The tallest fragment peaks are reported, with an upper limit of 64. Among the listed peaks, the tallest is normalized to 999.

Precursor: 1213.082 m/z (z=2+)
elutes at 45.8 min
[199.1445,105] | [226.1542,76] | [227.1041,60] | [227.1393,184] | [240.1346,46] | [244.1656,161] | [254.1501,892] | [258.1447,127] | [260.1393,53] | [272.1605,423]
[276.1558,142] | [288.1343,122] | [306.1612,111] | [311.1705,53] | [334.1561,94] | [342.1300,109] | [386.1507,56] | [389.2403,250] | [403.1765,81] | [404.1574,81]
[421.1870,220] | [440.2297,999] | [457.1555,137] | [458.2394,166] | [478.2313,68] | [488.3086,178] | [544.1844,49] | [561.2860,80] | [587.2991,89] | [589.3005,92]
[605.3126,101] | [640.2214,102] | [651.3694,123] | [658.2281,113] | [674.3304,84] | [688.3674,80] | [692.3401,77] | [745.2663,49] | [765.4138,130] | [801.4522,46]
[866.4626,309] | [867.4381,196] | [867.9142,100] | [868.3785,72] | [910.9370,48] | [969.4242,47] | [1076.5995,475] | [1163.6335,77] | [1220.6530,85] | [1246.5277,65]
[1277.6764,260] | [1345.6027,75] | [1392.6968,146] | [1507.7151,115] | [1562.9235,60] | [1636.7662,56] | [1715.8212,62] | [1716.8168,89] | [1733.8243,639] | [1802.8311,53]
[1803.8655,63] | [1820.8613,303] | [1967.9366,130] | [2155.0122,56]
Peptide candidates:
#1 [Carbamidomethyl]-LTWFSPEDDGGSPITNYVIEK - 0.70
#2 something unlisted - 0.30
Labelled peaks: {"276.1558": "y2", "389.2403": "y3", "488.3086": "y4", "651.3694": "y5", "765.4138": "y6", "866.4626": "y7", "1076.5995": "y9", "1163.6335": "y10", "1220.6530": "y11", "1277.6764": "y12", "1392.6968": "y13", "1507.7151": "y14", "1636.7662": "y15", "1733.8243": "y16", "1820.8613": "y17", "910.9370": "y17^2+", "1967.9366": "y18", "272.1605": "b2", "458.2394": "b3", "605.3126": "b4", "692.3401": "b5", "258.1447": "y2-H2O", "1715.8212": "y16-H2O", "1802.8311": "y17-H2O", "254.1501": "b2-H2O", "440.2297": "b3-H2O", "587.2991": "b4-H2O", "674.3304": "b5-H2O", "244.1656": "a2", "227.1041": "internal PE", "260.1393": "internal TW-CO", "288.1343": "internal TW", "306.1612": "internal WF-CO", "334.1561": "internal WF", "342.1300": "internal PED", "403.1765": "internal WFS-H2O", "421.1870": "internal WFS", "457.1555": "internal PEDD", "478.2313": "internal TNYV", "589.3005": "internal PITNY", "688.3674": "internal PITNYV", "1716.8168": "y16-H2O 13C"}

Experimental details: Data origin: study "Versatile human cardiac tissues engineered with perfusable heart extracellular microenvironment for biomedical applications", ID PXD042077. The specimen is from Sus scrofa domesticus. The digesting enzyme was trypsin. Fragmentation was carried out by HCD, with Q Exactive HF as the instrument.